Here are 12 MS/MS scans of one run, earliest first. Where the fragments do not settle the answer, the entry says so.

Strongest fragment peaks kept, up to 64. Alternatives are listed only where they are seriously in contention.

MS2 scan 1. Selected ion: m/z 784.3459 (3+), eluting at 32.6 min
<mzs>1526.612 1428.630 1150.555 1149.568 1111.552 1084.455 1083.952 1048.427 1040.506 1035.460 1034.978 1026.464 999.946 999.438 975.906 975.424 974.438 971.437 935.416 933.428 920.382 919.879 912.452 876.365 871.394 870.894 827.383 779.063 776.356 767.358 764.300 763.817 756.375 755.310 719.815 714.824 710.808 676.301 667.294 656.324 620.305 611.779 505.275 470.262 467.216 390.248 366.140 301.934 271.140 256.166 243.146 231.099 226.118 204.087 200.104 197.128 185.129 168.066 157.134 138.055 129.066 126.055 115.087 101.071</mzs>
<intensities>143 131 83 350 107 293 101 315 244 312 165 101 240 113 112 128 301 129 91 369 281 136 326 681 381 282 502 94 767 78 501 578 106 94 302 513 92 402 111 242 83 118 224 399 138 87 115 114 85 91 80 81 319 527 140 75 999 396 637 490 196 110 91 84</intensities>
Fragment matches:
390.248,y(3) +RSK
505.275,y(4) +D
620.305,y(5) +D
933.428,y(8) +PSE
467.216,y(8)++
1526.612,y(14)
763.817,y(14)++
876.365,y(16)++ +PQ
919.879,y(17)++ +S
1048.427,y(20)++ +GAE
1083.952,y(21)++ +A
185.129,b(2) +LA
256.166,b(3) +A
1428.630,y(14)-H3PO4
714.824,y(14)-H3PO4++
755.310,y(14)-NH3++
827.383,y(16)-H3PO4++
870.894,y(17)-H3PO4++
935.416,y(18)-H3PO4++
975.906,y(18)-NH3++
999.438,y(20)-H3PO4++
1034.978,y(21)-H3PO4++
157.134,a(2)
129.066,AG internal
200.104,AAG internal
226.118,PQ internal
271.140,AAGA internal
101.071,Q immonium
871.394,y(17)-H3PO4++ iso1
920.382,y(17)++ iso1
999.946,y(20)-H3PO4++ iso1
Best candidate: LAAGAESPQPASGNS(ph)PSEDDRSK
Confidence: medium
Not ruled out: LAAGAESPQPAS(ph)GNSPSEDDRSK - very low
Too few site-determining ions to place the modification firmly.

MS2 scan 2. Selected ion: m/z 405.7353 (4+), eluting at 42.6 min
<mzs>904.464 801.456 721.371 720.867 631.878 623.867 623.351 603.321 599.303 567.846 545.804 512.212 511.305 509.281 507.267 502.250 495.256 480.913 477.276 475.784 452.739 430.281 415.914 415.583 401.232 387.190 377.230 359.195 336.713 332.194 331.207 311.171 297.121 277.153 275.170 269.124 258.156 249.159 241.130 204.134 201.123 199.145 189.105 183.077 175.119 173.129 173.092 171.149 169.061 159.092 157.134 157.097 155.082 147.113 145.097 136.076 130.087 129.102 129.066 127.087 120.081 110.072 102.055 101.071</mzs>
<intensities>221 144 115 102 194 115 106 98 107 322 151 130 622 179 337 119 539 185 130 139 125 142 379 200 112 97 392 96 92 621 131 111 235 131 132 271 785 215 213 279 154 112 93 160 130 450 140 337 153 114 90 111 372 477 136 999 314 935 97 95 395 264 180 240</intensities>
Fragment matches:
175.119,y(1) +R
331.207,y(3) +VG
430.281,y(4) +V
475.784,y(9)++
511.305,y(10)++ +A
567.846,y(11)++ +I
631.878,y(12)++ +Q
183.077,b(2)-H2O
102.055,a(1)
173.092,a(2)
401.232,precursor-NH3++++
101.071,Q immonium
110.072,H immonium
Best candidate: EAGVQIAGRHAVVVGR via the M+1 peak
Confidence: fairly high

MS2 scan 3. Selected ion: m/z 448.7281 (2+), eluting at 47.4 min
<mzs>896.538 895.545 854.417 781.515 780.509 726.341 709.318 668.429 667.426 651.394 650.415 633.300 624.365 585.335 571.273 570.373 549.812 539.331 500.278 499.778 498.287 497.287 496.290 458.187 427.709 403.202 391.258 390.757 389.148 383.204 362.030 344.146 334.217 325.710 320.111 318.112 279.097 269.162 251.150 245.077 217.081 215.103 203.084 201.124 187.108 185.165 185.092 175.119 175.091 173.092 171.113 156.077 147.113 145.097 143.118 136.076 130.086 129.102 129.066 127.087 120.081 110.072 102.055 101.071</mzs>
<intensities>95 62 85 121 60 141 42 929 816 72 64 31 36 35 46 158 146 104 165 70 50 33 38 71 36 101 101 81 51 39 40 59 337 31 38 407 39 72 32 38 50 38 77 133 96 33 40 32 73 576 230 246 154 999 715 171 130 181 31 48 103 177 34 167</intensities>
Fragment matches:
156.077,y(1) +H
269.162,y(2) +L
383.204,y(3) +N
496.290,y(4) +L
726.341,y(6) +DD
171.113,b(2) +AV
251.150,y(2)-H2O
709.318,y(6)-NH3
143.118,a(2)
110.072,H immonium
Best candidate: AVDDLNLH
Confidence: medium

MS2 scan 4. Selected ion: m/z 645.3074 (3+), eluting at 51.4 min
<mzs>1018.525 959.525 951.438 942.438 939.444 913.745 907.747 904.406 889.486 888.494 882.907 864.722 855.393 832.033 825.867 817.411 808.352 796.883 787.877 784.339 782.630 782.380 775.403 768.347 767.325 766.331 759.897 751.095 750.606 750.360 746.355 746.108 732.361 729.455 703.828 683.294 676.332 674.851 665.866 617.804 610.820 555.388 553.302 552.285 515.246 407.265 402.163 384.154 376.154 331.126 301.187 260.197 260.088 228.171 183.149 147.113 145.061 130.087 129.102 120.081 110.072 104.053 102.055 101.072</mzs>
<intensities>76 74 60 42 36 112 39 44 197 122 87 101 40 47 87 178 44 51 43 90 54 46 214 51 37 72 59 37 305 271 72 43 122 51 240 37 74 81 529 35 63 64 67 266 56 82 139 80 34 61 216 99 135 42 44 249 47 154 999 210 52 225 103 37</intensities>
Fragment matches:
147.113,y(1) +K
555.388,y(5)
729.455,y(7) +SS
889.486,y(9) +GC
1018.525,y(10) +E
683.294,b(6)
784.339,b(7) +T
129.102,y(1)-H2O
130.087,y(1)-NH3
228.171,y(2)-H2O
766.331,b(7)-H2O
101.072,Q immonium
102.055,E immonium
104.053,M immonium
110.072,H immonium
Best candidate: AMHQSQTMEGCSSPIVVK via the M+1 peak
Confidence: fairly high

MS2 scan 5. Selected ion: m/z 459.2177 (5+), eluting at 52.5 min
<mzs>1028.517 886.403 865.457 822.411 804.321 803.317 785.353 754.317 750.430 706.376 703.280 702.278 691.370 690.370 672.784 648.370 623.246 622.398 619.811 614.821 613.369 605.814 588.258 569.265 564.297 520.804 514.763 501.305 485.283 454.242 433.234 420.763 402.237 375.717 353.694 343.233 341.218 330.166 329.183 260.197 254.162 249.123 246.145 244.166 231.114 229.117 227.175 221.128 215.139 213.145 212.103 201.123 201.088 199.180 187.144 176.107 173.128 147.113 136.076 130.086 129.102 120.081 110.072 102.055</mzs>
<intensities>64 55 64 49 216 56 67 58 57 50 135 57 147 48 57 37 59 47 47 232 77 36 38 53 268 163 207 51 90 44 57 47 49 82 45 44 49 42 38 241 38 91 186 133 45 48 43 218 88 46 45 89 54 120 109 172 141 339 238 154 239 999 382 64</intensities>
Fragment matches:
147.113,y(1) +K
244.166,y(2) +P
402.237,y(4) +SA
501.305,y(5) +V
648.370,y(6) +F
254.162,b(2) +PR
454.242,b(4) +AE
569.265,b(5) +D
623.246,b(11)++
672.784,b(12)++ +V
754.317,b(13)++ +Y
129.102,y(1)-H2O
130.086,y(1)-NH3
102.055,E immonium
110.072,H immonium
120.081,F immonium
136.076,Y immonium
Best candidate: PRAEDSGEYHCVYHFVSAPK
Confidence: high

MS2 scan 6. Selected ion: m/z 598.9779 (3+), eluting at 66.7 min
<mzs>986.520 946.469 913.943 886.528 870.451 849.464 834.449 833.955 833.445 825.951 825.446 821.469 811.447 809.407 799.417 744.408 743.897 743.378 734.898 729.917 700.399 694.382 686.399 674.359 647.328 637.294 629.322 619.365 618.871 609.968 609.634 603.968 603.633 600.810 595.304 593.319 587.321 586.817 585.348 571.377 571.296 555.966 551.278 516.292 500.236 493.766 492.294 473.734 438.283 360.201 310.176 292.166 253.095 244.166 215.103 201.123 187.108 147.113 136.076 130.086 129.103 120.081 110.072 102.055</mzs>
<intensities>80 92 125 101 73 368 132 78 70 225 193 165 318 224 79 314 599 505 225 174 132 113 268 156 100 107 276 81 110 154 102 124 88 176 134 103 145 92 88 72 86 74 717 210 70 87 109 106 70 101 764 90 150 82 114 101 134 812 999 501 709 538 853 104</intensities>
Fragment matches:
147.113,y(1) +K
310.176,y(2) +Y
595.304,y(5) +GLN(deam)
694.382,y(6) +V
809.407,y(7) +D
946.469,y(8) +H
473.734,y(8)++
438.283,b(4)
585.348,b(5) +F
686.399,b(6) +T
849.464,b(7) +Y
986.520,b(8) +H
493.766,b(8)++
551.278,b(9)++ +D
600.810,b(10)++ +V
629.322,b(11)++ +G
743.378,b(13)++ +LN(deam)
129.103,y(1)-H2O
130.086,y(1)-NH3
292.166,y(2)-H2O
821.469,a(7)
187.108,DV-CO internal
215.103,DV internal
253.095,HD internal
110.072,H immonium
120.081,F immonium
136.076,Y immonium
Best candidate: RPAIFTYHDVGLN(deam)YK
Confidence: high

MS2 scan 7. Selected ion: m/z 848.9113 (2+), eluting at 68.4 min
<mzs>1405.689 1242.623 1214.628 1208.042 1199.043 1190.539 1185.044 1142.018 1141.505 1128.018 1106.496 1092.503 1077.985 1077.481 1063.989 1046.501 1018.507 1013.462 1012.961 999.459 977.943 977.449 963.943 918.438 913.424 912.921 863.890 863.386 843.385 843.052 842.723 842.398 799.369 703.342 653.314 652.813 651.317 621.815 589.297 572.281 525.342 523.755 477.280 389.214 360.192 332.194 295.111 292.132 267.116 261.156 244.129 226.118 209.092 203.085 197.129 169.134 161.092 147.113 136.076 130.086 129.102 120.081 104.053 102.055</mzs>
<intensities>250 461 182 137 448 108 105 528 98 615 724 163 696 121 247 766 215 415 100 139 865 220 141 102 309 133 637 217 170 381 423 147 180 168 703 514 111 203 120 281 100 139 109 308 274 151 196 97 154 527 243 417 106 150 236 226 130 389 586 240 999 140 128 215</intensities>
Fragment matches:
161.092,y(2) +AA
292.132,y(3) +M
651.317,y(6) +PVY
918.438,b(9)
1046.501,b(11) +GA
523.755,b(11)++
572.281,b(12)++ +P
1242.623,b(13) +V
621.815,b(13)++
1405.689,b(14) +Y
703.342,b(14)++
1018.507,a(11)
1214.628,a(13)
102.055,E immonium
104.053,M immonium
136.076,Y immonium
Best candidate: GNYAERVGAGAPVYMAA
Confidence: fairly high

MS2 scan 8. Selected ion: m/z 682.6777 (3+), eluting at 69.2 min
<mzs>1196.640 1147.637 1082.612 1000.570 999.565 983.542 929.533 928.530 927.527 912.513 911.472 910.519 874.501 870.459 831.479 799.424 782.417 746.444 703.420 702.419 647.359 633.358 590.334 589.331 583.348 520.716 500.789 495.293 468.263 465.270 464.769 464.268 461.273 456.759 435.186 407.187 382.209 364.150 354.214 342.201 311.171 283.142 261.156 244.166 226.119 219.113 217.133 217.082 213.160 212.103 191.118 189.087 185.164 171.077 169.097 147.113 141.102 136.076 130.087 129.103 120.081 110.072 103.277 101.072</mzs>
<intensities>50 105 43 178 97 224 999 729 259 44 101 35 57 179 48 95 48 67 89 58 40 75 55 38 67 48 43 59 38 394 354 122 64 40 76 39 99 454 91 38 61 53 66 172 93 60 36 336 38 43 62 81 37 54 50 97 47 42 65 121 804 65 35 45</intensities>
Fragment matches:
147.113,y(1) +K
633.358,y(6)
746.444,y(7) +L
874.501,y(8) +Q
129.103,y(1)-H2O
130.087,y(1)-NH3
520.716,b(10)-H2O++
217.133,a(2)
101.072,Q immonium
110.072,H immonium
120.081,F immonium
Best candidate: FPENMGHGSTIQLSANTLK via the M+1 peak
Confidence: low

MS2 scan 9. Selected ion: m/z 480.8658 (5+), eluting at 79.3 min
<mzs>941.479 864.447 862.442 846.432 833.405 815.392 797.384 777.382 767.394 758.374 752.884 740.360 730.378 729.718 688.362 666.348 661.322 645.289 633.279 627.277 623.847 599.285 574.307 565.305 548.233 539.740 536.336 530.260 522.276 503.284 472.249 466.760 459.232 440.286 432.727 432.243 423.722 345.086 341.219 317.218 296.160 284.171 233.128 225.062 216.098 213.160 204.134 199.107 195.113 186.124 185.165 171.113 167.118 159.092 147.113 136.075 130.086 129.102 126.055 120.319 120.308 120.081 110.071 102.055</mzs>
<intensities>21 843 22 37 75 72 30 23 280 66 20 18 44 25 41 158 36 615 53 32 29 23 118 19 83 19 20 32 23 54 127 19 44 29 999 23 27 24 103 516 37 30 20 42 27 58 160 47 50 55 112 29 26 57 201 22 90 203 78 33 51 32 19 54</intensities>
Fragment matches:
147.113,y(1) +K
466.760,y(7)++
574.307,y(9)++ +SQ
688.362,y(11)++ +EV
752.884,y(12)++ +E
729.718,y(18)+++
213.160,b(2) +VL
129.102,y(1)-H2O
130.086,y(1)-NH3
522.276,y(8)-NH3++
565.305,y(9)-H2O++
185.165,a(2)
102.055,E immonium
110.071,H immonium
136.075,Y immonium
Best candidate: VLLRPQTSEEVSQILRHCYK via the M+1 peak
Confidence: fairly high

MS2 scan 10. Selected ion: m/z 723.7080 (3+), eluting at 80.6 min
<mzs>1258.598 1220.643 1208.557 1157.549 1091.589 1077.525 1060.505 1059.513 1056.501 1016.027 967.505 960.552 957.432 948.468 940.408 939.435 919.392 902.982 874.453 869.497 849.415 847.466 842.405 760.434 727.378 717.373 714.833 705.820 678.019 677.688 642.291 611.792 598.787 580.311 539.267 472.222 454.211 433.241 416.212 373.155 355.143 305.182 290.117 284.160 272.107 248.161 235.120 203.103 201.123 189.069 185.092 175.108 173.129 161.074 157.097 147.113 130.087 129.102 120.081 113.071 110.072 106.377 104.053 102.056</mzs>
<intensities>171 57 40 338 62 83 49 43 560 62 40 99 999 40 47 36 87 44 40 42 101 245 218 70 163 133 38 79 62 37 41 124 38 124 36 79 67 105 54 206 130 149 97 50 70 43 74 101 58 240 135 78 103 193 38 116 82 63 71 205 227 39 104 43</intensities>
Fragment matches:
147.113,y(1) +K
760.434,y(6)
847.466,y(7) +S
960.552,y(8) +L
1091.589,y(9) +M
1220.643,y(10) +E
902.982,y(16)++
967.505,y(17)++ +E
1016.027,y(18)++ +P
677.688,y(18)+++
235.120,b(2) +HP
849.415,b(8)
1077.525,b(10) +VE
539.267,b(10)++
1208.557,b(11) +M
129.102,y(1)-H2O
130.087,y(1)-NH3
1059.513,b(10)-H2O
717.373,precursor-H2O+++
102.056,E immonium
104.053,M immonium
110.072,H immonium
678.019,y(18)+++ iso1
Best candidate: HPEGIVSEVEMLSSQERIK via the M+1 peak
Confidence: high

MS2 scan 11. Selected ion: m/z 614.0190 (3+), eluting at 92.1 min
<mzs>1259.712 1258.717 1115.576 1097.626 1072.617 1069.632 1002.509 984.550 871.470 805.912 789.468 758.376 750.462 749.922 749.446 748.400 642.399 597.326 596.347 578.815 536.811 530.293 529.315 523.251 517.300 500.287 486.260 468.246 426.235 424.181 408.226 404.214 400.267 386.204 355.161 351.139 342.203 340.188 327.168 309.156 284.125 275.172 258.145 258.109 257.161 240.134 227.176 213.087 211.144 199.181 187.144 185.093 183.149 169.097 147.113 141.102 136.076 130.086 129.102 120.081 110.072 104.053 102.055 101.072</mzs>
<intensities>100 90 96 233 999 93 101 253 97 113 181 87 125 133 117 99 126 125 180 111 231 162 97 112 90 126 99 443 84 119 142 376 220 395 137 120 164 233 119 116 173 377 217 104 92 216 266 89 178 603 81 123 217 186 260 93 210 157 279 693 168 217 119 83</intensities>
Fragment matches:
147.113,y(1) +K
400.267,y(3) +PR
529.315,y(4) +E
642.399,y(5) +I
789.468,y(6) +F
1072.617,y(9) +PSV
536.811,y(9)++
1258.717,y(11) +SV
227.176,b(2) +IL
342.203,b(3) +D
129.102,y(1)-H2O
130.086,y(1)-NH3
199.181,a(2)
240.134,PAA internal
258.145,ASV internal
284.125,DPA internal
327.168,PAAS internal
340.188,IEP internal
355.161,DPAA internal
426.235,PAASV internal
102.055,E immonium
120.081,F immonium
1259.712,y(11) iso1
Best candidate: ILDPAASVPSVFIEPRK via the M+1 peak
Confidence: high

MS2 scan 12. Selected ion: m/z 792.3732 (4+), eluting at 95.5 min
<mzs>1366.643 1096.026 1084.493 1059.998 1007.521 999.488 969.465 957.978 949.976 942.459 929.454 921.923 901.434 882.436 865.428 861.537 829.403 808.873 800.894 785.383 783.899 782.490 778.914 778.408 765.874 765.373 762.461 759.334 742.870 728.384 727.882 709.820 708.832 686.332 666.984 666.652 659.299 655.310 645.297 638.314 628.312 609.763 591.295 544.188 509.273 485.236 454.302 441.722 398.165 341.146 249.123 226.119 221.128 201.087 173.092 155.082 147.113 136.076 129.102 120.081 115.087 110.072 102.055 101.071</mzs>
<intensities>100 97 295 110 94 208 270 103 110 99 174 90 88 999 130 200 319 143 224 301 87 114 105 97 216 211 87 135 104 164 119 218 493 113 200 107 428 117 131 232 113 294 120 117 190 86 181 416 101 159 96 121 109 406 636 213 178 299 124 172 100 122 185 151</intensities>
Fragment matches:
147.113,y(1) +K
509.273,y(5)
638.314,y(6) +E
785.383,y(7) +F
882.436,y(8) +P
441.722,y(8)++
969.465,y(9) +S
485.236,y(9)++
1084.493,y(10) +D
655.310,y(12)++ +PQ
1366.643,y(13) +G
201.087,b(2) +AE
759.334,b(13)++
808.873,b(14)++ +V
929.454,b(17)++ +IAG
129.102,y(1)-H2O
173.092,a(2)
155.082,GP internal
221.128,TF-CO internal
226.119,PQ internal
249.123,TF internal
341.146,PQD internal
398.165,GPQD internal
544.188,PDESN(deam) internal
101.071,Q immonium
102.055,E immonium
110.072,H immonium
120.081,F immonium
136.076,Y immonium
Best candidate: AEPDESN(deam)ARYFHVVIAGPQDSPFEGGTFK
Confidence: medium

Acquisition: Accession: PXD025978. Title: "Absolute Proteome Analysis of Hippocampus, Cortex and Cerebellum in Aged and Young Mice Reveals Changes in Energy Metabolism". The sample analysed here came from Mus musculus. The sample: strain: C57BL/10J; extract: SDS lysate, MED FASP LysC and trypsin digest. Protease for the digest: trypsin. MS2 spectra: HCD, acquired on Q Exactive HF.